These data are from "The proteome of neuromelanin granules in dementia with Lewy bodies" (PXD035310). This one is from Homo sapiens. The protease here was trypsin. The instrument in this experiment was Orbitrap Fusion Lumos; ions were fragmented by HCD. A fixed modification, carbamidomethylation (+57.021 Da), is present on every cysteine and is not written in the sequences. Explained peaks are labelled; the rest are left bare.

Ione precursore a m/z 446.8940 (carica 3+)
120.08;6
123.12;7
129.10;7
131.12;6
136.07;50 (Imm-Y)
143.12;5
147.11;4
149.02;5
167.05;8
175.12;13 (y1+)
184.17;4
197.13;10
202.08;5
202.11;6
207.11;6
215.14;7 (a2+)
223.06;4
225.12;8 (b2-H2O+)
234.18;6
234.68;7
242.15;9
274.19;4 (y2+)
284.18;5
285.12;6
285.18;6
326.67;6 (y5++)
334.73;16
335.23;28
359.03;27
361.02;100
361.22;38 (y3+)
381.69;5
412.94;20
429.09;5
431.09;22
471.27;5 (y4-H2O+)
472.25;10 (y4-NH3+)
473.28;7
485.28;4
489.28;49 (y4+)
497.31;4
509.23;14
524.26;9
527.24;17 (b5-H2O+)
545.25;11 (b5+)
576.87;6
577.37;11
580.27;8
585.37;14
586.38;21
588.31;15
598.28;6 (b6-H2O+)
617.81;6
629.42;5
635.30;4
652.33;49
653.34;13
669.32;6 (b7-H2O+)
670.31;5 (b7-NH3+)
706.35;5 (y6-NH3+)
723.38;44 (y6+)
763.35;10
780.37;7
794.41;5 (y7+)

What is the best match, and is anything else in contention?
ELSNTAAYQSVR (prob. 99%)

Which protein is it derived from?
Sialate O-acetylesterase (SIAE, Q9HAT2), residues 142 to 153.

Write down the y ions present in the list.
y1, y2, y3, y4, y5, y6 and y7.

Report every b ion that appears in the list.
b5.

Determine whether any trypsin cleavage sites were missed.
The peptide contains none.